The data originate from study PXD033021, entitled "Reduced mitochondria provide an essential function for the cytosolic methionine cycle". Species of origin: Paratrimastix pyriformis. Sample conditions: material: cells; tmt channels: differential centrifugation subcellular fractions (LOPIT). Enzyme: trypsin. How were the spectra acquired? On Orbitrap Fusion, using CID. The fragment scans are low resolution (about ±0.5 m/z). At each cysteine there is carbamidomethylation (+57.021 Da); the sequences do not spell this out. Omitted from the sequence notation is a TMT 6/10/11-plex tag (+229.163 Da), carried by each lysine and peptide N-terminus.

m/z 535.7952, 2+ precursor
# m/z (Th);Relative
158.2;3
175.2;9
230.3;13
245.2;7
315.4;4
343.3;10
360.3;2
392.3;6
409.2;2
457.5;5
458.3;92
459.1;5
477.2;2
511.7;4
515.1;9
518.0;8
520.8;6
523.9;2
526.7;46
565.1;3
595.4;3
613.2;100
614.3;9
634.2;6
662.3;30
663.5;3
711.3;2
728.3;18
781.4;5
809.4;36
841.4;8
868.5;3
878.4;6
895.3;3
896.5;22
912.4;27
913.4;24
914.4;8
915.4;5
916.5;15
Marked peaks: 613.2 y5, 458.3 b2, 526.7 precursor-18^2, 809.4 b5, 662.3 b4, 896.5 b6, 728.3 y6, 343.3 b1, 614.3 y5 M+1, 175.2 y1, 878.4 b6-18, 459.1 b2 M+1, 781.4 a5, 663.5 b4 M+1, 868.5 a6, 595.4 y5-18, 409.2 y3, 711.3 y6-17
Peptide matches:
1. LDGFFSR [high, 99%]
Modified residues: only the fixed ones | Calculated monoisotopic mass: 1069.5759 Da | Backbone bonds with an ion: 5 of 6 | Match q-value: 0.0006 | Precursor neutral mass: 1069.576 Da | Order not shown by the fragments: G3-F4